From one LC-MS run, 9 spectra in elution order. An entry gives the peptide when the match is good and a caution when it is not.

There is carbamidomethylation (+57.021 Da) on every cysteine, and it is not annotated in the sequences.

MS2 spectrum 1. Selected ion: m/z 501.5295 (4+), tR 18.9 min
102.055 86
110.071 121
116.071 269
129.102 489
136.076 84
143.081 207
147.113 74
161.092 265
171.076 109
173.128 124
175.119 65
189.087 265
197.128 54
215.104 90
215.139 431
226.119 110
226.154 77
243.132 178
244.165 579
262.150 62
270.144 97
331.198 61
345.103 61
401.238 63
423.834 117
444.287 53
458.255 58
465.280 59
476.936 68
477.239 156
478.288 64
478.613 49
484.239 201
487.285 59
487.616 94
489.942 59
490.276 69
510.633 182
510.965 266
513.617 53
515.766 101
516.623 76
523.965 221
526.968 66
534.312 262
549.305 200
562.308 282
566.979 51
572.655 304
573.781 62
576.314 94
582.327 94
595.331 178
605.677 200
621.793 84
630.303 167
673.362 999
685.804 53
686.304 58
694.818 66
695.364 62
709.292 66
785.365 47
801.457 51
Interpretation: not identified

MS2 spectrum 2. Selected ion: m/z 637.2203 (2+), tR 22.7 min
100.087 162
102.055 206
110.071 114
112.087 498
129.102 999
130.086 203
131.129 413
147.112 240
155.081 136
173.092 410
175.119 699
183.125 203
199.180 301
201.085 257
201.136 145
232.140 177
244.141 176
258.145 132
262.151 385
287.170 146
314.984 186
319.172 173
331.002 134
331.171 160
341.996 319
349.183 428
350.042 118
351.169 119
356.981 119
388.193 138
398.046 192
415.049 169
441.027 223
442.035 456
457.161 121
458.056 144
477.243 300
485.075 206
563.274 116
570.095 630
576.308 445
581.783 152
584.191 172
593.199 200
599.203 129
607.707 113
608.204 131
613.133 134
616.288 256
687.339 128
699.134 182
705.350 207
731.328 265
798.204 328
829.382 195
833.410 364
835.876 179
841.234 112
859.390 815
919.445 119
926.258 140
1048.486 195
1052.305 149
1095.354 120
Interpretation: not identified

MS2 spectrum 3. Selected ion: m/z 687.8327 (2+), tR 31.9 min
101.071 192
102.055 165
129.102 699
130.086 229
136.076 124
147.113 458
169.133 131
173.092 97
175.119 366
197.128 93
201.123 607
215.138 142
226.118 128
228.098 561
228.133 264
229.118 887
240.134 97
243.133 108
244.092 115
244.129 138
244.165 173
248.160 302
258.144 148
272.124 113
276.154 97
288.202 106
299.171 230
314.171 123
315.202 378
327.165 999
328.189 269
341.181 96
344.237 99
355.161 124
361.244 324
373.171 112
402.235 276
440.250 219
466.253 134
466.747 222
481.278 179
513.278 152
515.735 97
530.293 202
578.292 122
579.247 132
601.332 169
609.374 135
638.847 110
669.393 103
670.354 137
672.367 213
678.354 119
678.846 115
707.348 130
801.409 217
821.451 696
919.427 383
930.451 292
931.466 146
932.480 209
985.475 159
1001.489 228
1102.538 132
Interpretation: unknown
Part of the spectrum fits: GDVTAEEAAGASPAK/2 at m/z 687.33, with y1 147.113, b3 272.124, y3 315.202, b4 373.171, y4 402.235, y6 530.293, y7 601.332, y8 672.367, y9 801.409, y10 930.451, y11 1001.489, y12 1102.538

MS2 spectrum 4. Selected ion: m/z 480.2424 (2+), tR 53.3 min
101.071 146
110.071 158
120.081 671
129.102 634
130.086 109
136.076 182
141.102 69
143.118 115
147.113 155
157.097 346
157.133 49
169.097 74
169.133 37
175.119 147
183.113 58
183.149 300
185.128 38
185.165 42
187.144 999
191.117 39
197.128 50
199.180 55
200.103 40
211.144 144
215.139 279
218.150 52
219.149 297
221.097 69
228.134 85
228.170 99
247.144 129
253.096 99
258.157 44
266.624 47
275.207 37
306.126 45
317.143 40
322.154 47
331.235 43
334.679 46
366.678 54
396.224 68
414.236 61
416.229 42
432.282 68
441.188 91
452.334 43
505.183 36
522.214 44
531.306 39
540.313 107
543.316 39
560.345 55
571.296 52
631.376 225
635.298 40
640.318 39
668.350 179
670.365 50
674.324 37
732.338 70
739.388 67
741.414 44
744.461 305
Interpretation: no reliable match

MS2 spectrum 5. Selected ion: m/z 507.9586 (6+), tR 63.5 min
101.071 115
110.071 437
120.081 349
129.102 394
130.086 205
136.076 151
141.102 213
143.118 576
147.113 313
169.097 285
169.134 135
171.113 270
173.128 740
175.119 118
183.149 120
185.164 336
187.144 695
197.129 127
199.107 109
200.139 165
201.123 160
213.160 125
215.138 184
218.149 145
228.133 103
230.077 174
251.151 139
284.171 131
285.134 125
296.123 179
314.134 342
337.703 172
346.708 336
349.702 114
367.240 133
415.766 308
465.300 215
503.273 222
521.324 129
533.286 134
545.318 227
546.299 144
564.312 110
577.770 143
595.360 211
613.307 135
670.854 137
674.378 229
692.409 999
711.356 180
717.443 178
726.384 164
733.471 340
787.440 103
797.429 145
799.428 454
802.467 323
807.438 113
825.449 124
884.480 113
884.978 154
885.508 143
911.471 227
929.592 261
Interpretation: no peptide assigned

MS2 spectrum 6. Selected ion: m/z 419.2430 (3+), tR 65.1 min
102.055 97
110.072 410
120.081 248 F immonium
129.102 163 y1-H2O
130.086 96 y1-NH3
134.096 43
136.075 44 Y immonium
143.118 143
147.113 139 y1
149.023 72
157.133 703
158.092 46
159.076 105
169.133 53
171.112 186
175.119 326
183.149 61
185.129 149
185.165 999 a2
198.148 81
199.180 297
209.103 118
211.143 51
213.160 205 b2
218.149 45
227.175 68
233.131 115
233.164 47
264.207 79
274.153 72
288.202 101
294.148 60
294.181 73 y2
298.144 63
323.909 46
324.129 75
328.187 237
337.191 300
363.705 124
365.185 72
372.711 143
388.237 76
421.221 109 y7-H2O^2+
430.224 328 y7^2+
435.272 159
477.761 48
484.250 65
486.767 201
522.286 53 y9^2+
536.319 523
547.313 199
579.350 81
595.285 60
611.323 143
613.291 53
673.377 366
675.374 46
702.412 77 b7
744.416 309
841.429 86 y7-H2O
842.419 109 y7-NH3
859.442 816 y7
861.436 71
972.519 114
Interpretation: LVLAAFSPYFK (confidence 40%)

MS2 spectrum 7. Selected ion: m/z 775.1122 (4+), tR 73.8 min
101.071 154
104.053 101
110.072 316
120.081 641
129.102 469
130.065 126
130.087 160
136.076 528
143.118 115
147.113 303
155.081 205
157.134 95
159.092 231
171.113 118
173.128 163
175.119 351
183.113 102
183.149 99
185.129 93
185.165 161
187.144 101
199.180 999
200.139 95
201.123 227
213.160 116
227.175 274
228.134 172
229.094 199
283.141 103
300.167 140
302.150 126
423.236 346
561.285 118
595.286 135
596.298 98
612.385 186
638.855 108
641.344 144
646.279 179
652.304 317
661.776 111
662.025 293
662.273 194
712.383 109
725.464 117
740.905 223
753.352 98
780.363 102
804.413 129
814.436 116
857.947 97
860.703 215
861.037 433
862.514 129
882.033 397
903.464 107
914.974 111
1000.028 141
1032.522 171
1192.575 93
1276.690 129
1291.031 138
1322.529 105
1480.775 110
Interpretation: unassigned

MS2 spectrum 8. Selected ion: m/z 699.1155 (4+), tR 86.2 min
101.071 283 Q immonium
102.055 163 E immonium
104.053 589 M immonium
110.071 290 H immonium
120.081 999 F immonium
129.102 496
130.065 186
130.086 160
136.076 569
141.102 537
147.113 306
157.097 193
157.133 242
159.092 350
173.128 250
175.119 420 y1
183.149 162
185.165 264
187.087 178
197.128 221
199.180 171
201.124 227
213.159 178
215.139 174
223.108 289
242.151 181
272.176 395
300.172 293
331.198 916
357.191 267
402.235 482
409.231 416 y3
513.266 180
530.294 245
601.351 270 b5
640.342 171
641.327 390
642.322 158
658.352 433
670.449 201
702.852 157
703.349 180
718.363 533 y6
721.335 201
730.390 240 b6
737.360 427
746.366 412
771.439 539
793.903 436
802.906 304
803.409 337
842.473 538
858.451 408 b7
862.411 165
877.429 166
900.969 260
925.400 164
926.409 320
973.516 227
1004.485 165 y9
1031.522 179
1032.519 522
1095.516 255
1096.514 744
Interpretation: RLSLMEQVSGVEAFLQASQPPDPHR at M+1 (confidence 75%)
Another precursor seems to contribute: SYPHAKPPYSYISLITMAIQQAPSK/4 at m/z 698.62, with y1 147.113, y3 331.198, y4 402.235, y5 530.294, y6 658.352, y7 771.439, y8 842.473, y9 973.516

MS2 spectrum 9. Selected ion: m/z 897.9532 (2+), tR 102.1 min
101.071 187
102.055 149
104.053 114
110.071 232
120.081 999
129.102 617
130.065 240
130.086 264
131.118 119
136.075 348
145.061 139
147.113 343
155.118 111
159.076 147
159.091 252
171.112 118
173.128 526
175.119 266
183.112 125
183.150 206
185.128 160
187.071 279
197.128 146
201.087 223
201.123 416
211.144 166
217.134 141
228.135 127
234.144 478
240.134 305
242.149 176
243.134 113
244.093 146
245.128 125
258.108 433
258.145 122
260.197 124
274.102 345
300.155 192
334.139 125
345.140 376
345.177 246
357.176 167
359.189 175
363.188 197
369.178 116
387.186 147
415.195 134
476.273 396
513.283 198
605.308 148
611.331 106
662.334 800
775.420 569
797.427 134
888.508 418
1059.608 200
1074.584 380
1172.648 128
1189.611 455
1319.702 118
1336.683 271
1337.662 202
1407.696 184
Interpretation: unknown

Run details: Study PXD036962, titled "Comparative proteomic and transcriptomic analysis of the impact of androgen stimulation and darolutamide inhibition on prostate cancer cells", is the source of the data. The sample was obtained from Homo sapiens. Androgen-sensitive VCaP prostate cancer cells were stimulated with the synthetic androgen R1881 and treated with the AR antagonist darolutamide, and profiled by label-free proteomics at two time points. The study compares protein responses with transcript responses to androgen stimulation and AR inhibition. Sample details: strain: VCaP; material: prostate cancer cell line. The peptides come from proteins digested with trypsin. Mass spectrometer Q Exactive Plus, fragmentation HCD.